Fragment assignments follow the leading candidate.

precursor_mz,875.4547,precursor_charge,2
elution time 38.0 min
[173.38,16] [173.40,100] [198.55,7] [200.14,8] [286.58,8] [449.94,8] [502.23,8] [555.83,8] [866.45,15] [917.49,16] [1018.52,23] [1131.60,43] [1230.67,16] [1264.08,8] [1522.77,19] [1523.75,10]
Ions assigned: 200.14 [a2], 502.23 [b4-H2O], 866.45 [p-H2O(2+)], 1018.52 [y9], 1131.60 [y10], 1230.67 [y11], 1522.77 [y13]
What it could be:
1. QVYEVLTELDQGSLR [90%]
PTMs: none | Molecular formula: C76H124N20O27 | Matched intensity: 42% | Bond coverage: 4 of 14 | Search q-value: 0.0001 | Protein match: 2,3,4,5-tetrahydropyridine-2,6-dicarboxylate N-succinyltransferase (dapD, A0A0D8FWR3) | Position in protein: 27-41 | Stretches of unproven order: Q1-V2, Y3-E4, T7-R15

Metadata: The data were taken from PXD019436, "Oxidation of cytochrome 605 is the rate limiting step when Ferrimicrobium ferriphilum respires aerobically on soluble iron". Species sampled: Ferrimicrobium acidiphilum DSM 19497. Recorded for this sample: run type: fraction series; strain: DSM 19497; material: cells; fraction: basic reverse phase fraction 08. Protease used: trypsin. Mass spectrometer: Orbitrap Fusion. Fragmentation method: HCD.